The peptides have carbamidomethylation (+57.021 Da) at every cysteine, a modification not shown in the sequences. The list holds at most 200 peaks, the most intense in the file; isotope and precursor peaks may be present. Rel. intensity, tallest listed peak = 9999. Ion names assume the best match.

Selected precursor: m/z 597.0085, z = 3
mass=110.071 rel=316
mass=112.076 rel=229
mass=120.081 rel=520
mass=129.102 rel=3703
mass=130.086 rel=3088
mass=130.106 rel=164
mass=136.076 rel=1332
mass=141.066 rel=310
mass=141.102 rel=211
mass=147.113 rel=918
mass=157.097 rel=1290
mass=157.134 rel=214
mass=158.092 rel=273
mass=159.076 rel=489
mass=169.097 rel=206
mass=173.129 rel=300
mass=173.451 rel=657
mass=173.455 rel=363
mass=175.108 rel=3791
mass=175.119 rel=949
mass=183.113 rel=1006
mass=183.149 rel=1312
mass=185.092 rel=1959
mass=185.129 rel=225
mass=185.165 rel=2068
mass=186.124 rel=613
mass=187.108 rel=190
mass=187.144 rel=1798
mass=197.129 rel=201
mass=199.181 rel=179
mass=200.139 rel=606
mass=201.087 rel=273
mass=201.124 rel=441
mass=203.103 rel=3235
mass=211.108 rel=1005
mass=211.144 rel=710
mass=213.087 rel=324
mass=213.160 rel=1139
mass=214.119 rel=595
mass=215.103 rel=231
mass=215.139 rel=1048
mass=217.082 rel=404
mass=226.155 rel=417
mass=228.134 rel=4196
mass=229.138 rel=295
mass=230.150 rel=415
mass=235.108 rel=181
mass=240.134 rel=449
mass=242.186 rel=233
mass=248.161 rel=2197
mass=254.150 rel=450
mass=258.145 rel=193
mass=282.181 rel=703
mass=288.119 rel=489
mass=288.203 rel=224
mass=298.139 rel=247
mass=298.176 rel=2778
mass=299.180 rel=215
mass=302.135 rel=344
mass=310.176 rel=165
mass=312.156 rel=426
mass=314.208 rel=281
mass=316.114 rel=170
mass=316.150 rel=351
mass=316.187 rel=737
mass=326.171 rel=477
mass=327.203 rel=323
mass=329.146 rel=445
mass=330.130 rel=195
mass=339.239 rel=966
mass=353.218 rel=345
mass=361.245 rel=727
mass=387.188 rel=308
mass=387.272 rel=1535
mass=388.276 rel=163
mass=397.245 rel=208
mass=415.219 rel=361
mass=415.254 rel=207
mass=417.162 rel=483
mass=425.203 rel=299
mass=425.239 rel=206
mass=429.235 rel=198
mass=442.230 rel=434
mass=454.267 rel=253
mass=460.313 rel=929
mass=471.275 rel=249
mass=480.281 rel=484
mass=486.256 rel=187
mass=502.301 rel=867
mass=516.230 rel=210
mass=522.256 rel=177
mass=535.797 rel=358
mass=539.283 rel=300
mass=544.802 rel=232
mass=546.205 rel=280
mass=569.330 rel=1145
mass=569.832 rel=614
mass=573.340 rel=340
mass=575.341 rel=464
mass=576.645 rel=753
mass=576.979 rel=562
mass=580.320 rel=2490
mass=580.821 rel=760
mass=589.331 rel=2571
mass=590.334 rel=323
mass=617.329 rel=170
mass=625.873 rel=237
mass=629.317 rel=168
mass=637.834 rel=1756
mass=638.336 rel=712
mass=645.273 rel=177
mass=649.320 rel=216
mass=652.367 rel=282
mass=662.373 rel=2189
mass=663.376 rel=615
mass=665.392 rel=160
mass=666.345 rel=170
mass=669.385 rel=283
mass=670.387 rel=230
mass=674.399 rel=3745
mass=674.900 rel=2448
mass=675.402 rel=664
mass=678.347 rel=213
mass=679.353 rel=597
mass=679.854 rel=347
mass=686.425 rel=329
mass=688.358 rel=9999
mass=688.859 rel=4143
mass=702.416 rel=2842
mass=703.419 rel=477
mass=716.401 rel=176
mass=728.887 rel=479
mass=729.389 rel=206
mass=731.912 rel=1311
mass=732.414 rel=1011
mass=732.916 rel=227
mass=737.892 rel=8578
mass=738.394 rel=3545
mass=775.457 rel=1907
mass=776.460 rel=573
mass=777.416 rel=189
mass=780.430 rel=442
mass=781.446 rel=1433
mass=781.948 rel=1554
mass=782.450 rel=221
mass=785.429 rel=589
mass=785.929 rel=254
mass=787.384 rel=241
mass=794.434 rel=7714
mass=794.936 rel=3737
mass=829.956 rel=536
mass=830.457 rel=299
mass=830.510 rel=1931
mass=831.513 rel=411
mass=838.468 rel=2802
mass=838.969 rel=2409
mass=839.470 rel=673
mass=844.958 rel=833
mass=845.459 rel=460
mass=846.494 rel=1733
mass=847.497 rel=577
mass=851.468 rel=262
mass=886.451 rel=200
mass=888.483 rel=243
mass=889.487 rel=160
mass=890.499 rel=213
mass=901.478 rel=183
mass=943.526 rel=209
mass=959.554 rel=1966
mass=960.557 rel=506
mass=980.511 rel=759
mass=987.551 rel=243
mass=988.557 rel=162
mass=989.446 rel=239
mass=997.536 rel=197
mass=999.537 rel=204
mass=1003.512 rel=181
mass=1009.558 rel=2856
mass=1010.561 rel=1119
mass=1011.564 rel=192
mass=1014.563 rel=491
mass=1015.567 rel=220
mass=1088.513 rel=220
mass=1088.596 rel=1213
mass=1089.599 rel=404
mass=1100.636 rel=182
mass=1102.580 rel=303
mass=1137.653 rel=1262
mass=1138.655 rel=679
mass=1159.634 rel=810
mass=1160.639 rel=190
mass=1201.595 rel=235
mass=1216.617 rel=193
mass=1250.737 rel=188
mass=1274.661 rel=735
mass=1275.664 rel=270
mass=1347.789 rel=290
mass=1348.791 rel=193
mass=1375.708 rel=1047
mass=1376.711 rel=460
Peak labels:
147.113 → y1 +K
248.161 → y2 +T
361.245 → y3 +I
460.313 → y4 +V
575.341 → y5 +D
662.373 → y6 +S
775.457 → y7 +L
846.494 → y8 +A
1009.558 → y9 +Y
1137.653 → y10 +K
569.330 → y10^2+
1250.737 → y11 +I
625.873 → y11^2+
1347.789 → y12 +P
674.399 → y12^2+
731.912 → y13^2+ +D
781.446 → y14^2+ +V
838.468 → y15^2+ +N
228.134 → b2 +IN
327.203 → b3 +V
442.230 → b4 +D
539.283 → b5 +P
652.367 → b6 +I
943.526 → b8 +KY
1014.563 → b9 +A
129.102 → y1-H2O
130.086 → y1-NH3
230.150 → y2-H2O
665.392 → y12-H2O^2+
829.956 → y15-NH3^2+
211.108 → b2-NH3
310.176 → b3-NH3
425.203 → b4-NH3
522.256 → b5-NH3
997.536 → b9-NH3
200.139 → a2
298.139 → internal LSD-H2O
302.135 → internal SDV
312.156 → internal VDP
314.208 → internal VIT
316.150 → internal LSD
326.171 → internal DPI
329.146 → internal NVD
339.239 → internal PIK
387.188 → internal ALSD
415.219 → internal LSDV
425.239 → internal VDPI
429.235 → internal DVIT
454.267 → internal DPIK
502.301 → internal PIKY
573.340 → internal PIKYA
686.425 → internal PIKYAL
136.076 → imm(Y)
130.106 → y1-H2O M+1
229.138 → b2 M+1
569.832 → y10^2+ M+1
663.376 → y6 M+1
674.900 → y12^2+ M+1
675.402 → y12^2+ M+2
732.414 → y13^2+ M+1
732.916 → y13^2+ M+2
776.460 → y7 M+1
781.948 → y14^2+ M+1
782.450 → y14^2+ M+2
830.457 → y15-NH3^2+ M+1
838.969 → y15^2+ M+1
839.470 → y15^2+ M+2
847.497 → y8 M+1
1010.561 → y9 M+1
1011.564 → y9 M+2
1015.567 → b9 M+1
1138.655 → y10 M+1
1348.791 → y12 M+1
Peptide call: INVDPIKYALSDVITK
Chance of being right: 99%
Formula: C82H137N19O25
Calculated mass: 1788.0033 Da
Precursor mass error: +0.2 ppm
Matched intensity: 37%
Backbone bonds with an ion: 15 of 15
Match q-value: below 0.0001
From protein: GTPase Obg (obg, A0AA86AJM4)
Protein positions: 345-360
Taxon: Sulfurospirillum multivorans
Observed mass: 1788.004 Da
Residues the ladder does not order: none

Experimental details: Organisms in this study: Sulfurospirillum multivorans and Sulfurospirillum cavolei NBRC 109482. Cells lysed by bead mill; crude extract run briefly into SDS gel, band excised, reduced, alkylated, trypsin digested, ZipTip desalted; nano-LC C18 90 min gradient, Orbitrap Fusion DDA with HCD. The sample: material: cells; extract: crude extract, short SDS gel cleanup. Proteins were cut into peptides with trypsin. Fragmentation by HCD; spectra measured on Orbitrap Fusion.